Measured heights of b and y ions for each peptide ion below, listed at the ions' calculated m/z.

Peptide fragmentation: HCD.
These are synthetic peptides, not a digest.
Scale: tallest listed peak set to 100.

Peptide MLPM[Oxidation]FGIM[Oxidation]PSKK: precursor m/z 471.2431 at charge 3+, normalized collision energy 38
[1070.537, 3] y9+
[923.502, 22] y8+
[806.394, 1] b7+
[776.433, 15] y7+
[719.412, 4] y6+
[693.310, 3] b6+
[606.328, 14] y5+
[584.299, 14] y10++
[535.772, 5] y9++
[489.220, 3] b4+
[462.255, 4] y8++
[459.293, 100] y4+
[388.720, 2] y7++
[362.240, 16] y3+
[342.185, 1] b3+
[303.668, 2] y5++
[275.208, 21] y2+
[245.132, 18] b2+
[230.150, 6] y4++
[147.113, 32] y1+

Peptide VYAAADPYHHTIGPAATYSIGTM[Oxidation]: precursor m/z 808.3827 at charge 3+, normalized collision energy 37
[1396.664, 4] b13+
[1339.643, 4] b12+
[1226.559, 3] b11+
[1129.547, 3] b22++
[1125.511, 2] b10+
[1045.486, 5] y20++
[988.452, 5] b9+
[818.399, 7] b16++
[782.881, 9] b15++
[747.362, 2] b14++
[698.836, 4] b13++
[670.325, 1] b12++
[613.783, 2] b11++
[591.277, 7] b6+
[524.238, 2] y5+
[476.250, 2] b5+
[437.206, 8] y4+
[405.213, 7] b4+
[334.176, 29] b3+
[324.122, 20] y3+
[267.101, 34] y2+
[263.139, 45] b2+
[166.053, 100] y1+

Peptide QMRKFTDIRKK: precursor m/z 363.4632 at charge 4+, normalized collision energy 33
[760.468, 9] y6+
[659.420, 17] y5+
[588.819, 4] b9++
[544.393, 28] y4+
[544.302, 4] b4+
[454.272, 3] y7++
[441.596, 5] y10+++
[435.580, 8] b10+++
[431.309, 28] y3+
[416.207, 30] b3+
[396.713, 4] b6++
[392.882, 8] b9+++
[380.737, 13] y6++
[330.214, 5] y5++
[275.208, 9] y2+
[272.700, 100] y4++
[147.113, 22] y1+

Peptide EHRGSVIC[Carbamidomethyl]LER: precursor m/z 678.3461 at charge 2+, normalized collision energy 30
[1181.573, 8] b10+
[1052.531, 2] b9+
[933.482, 10] y8+
[613.825, 100] y10++
[577.276, 2] y4+
[545.295, 3] y9++
[423.210, 2] b3+
[267.109, 2] b2+
[175.119, 12] y1+